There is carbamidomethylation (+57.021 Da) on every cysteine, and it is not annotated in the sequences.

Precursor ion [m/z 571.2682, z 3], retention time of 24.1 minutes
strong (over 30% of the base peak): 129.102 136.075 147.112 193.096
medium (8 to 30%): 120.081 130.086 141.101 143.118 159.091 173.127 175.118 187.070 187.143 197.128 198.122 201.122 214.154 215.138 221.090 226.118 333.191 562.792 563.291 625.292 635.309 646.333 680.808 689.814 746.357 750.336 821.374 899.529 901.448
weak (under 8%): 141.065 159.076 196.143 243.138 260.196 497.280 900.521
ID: GYIEGENKADSSQWK
Confidence in the match: 0.99
Calculated mass: 1710.7849 Da
Explained intensity: 66%
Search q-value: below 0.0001
Source protein: Lipocalin/cytosolic fatty-acid binding domain-containing protein (PTTT1_LOCUS6390, A0A8J9WZG1)
Taxon: Phaeodactylum tricornutum
Residues the ladder does not order: G1-Y2, G5-K8, S11-Q13
Assigned peaks: y1-H2O (129.102); y1-NH3 (130.086); immonium Y (136.075); y1 (147.112); internal EG-CO (159.076); immonium W (159.091); internal EG (187.070); a2 (193.096); b2 (221.090); y2 (333.191); y11++ (625.292); y5 (635.309); y12-H2O++ (680.808); y12++ (689.814); y13++ (746.357); y6 (750.336); y7 (821.374)

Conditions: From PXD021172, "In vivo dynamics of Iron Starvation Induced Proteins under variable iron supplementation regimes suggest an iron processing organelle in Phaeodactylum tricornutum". organism=Phaeodactylum tricornutum. Conditions of this sample: material: cells. The sample was digested using trypsin. The instrument was Q Exactive Plus.